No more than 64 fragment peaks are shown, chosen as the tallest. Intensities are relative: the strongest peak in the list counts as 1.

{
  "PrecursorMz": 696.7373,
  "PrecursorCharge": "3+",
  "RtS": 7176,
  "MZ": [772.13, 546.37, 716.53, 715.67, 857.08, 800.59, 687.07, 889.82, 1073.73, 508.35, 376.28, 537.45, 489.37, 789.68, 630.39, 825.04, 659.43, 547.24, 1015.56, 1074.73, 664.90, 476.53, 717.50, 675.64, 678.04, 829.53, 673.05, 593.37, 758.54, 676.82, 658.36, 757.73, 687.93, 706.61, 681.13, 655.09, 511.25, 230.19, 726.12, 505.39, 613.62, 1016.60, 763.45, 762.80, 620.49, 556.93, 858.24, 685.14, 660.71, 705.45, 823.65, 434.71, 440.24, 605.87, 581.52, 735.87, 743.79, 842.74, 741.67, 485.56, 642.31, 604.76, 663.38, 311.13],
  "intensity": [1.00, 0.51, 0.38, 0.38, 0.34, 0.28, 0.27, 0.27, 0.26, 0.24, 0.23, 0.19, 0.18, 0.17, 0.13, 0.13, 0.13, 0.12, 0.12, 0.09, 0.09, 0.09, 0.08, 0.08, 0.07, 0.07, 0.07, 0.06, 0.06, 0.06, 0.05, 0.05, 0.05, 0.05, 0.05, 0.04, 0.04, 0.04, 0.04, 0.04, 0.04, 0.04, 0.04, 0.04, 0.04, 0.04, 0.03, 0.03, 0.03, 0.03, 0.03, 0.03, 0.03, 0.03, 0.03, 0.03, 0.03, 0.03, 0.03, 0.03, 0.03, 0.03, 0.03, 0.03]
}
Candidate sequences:
1) YM[Oxidation]EAFK[TMT6plex]PFLGIGLK[TMT6plex] 99%
Modified residues: oxidation on M2, a TMT 6/10/11-plex tag on K6 and a TMT 6/10/11-plex tag on K14 | Error: +0.3 ppm | Bonds covered: 12 of 13 | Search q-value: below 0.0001 | Organism: Homo sapiens | Measured neutral mass: 2087.190 Da | Residues whose order the peaks leave open: Y1-M2
Identified fragments: 311.13 [b2] | 376.28 [y1] | 440.24 [b3] | 489.37 [y2] | 508.35 [b6++] | 511.25 [b4] | 537.45 [y8++] | 546.37 [y3] | 547.24 [y3 13C] | 556.93 [b7++] | 630.39 [b8++] | 658.36 [b5] | 659.43 [y4] | 687.07 [b9++] | 715.67 [b10++] | 716.53 [y5] | 717.50 [y5 13C] | 772.13 [b11++] | 789.68 [y10++] | 800.59 [b12++] | 825.04 [y11++] | 829.53 [y6] | 857.08 [b13++] | 889.82 [y12++] | 1015.56 [b6] | 1016.60 [b6 13C] | 1073.73 [y8] | 1074.73 [y8 13C]

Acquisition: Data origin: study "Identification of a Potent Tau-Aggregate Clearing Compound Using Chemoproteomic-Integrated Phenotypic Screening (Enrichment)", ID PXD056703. Organism: Homo sapiens. Sample details: strain: SH-SY5Y; material: cell lysate; extract: streptavidin enrichment of probe-labelled proteins. The digest was prepared with trypsin. The fragmentation method was CID, and the measurements were made on Orbitrap Fusion Lumos. Expect fragment mass errors of up to 0.5 m/z.